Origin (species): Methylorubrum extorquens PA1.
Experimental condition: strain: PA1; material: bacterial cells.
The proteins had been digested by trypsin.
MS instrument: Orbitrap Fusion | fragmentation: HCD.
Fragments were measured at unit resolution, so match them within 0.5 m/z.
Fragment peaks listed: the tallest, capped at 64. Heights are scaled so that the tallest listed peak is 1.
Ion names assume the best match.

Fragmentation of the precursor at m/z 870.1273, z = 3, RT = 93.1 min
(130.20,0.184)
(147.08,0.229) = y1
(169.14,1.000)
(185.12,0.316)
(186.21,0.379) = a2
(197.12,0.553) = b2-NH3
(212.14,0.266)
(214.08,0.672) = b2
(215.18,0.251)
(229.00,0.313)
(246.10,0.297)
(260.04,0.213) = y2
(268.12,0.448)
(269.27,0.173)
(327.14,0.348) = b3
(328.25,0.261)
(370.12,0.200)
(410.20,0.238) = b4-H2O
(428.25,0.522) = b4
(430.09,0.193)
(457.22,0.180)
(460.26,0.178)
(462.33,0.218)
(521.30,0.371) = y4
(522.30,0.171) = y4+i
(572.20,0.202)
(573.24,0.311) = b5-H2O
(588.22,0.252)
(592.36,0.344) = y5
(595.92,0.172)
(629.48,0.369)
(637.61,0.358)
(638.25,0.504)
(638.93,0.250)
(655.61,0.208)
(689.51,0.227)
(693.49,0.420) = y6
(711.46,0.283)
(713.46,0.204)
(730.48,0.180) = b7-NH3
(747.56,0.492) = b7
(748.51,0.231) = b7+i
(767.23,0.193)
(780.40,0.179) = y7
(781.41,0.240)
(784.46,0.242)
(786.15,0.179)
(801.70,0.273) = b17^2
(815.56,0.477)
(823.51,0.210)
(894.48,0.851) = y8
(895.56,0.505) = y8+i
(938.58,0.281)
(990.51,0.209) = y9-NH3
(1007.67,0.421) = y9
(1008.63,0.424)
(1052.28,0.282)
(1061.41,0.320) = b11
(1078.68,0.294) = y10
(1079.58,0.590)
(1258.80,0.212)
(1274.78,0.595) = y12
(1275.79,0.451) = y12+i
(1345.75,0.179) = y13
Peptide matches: {"NVLTYGVGGSLDSAPVALNSTANFLK": "firm"}
Mods: none
Monoisotopic mass: 2607.3544 Da
Share of listed intensity explained: 48%
Bond coverage: 16 of 25
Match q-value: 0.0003
Measured neutral mass: 2607.360 Da
Order not shown by the fragments: N1-V2, Y5-V7, G8-L11, D12-S13, P15-V16, N23-F24